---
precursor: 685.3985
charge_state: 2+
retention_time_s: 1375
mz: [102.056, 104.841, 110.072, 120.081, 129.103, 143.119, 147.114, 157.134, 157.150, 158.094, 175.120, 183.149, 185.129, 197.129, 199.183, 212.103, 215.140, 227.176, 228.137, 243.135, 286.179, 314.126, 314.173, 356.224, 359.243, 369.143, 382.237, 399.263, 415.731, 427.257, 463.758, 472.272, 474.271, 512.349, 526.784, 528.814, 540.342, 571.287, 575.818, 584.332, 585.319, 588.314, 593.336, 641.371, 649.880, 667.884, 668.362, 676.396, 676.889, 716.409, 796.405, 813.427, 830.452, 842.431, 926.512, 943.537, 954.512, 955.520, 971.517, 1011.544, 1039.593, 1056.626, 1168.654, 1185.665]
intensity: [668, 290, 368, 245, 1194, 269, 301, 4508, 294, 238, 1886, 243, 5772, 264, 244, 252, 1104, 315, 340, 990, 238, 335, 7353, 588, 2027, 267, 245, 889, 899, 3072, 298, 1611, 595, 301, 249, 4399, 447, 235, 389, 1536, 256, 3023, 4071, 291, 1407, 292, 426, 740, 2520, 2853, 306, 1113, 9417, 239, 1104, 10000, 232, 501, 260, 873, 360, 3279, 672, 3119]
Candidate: ALEILNKNDAIR
Posterior probability: 0.99
Modified residues: none
Bonds covered: 10 of 11
Marked peaks:
| m/z | ion |
|---|---|
| 102.06 | imm E |
| 157.13 | a2 |
| 158.09 | y1-NH3 |
| 175.12 | y1 |
| 185.13 | b2 |
| 199.18 | int IL-CO |
| 215.14 | int LE-CO |
| 227.18 | int IL |
| 228.14 | int LN |
| 243.14 | int LE |
| 286.18 | a3 |
| 314.17 | b3 |
| 359.24 | y3 |
| 399.26 | a4 |
| 415.73 | y7++ |
| 427.26 | b4 |
| 463.76 | y8-NH3++ |
| 472.27 | y8++ |
| 474.27 | y4 |
| 512.35 | a5 |
| 528.81 | y9++ |
| 540.34 | b5 |
| 571.29 | y5-NH3 |
| 584.33 | y10-H2O++ |
| 588.31 | y5 |
| 593.34 | y10++ |
| 641.37 | y11-NH3++ |
| 649.88 | y11++ |
| 676.40 | parent-H2O++ |
| 676.89 | parent-NH3++ |
| 716.41 | y6 |
| 813.43 | y7-NH3 |
| 830.45 | y7 |
| 926.51 | y8-NH3 |
| 943.54 | y8 |
| 1011.54 | b9 |
| 1039.59 | y9-NH3 |
| 1056.63 | y9 |
| 1185.67 | y10 |

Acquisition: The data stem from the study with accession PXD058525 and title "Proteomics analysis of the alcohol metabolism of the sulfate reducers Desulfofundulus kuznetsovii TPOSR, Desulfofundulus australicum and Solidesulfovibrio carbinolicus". The digestion used trypsin. Spectra were recorded on Orbitrap Exploris 480 using HCD fragmentation.